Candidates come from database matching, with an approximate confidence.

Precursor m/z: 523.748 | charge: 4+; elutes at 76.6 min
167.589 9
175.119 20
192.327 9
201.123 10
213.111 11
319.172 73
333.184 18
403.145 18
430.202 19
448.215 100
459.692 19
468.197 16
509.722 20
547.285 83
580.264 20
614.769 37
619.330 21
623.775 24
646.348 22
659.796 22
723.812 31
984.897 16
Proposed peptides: {"HGEDNDHLQLSAEVVEGSR": "99%"}
PTMs: none; Matched intensity: 77%; Bond coverage: 9 of 18; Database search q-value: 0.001; Protein's organism: Homo sapiens; Order taken from the database: H1-H7, Q9-L10, A12-E13, G17-S18
Marked peaks: 175.119 = y1, 201.123 = internal LS, 319.172 = y3, 403.145 = b7²⁺, 430.202 = y4-H2O, 448.215 = y4, 459.692 = b8²⁺, 547.285 = y5, 580.264 = b10²⁺, 614.769 = b11-H2O²⁺, 623.775 = b11²⁺, 646.348 = y6, 723.812 = b13²⁺

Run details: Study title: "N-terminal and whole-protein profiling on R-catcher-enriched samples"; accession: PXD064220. Taxonomy: Homo sapiens. Experimental condition: material: cell line lysate, R-catcher-enriched proteins; treatment: R-catcher pull-down (N-terminal arginylation binder); extract: whole-protein tryptic digest, high-pH RPLC fractionated; fraction: high-pH fraction 12. The proteins were cleaved with trypsin. Fragment spectra were generated by HCD and measured on Q Exactive.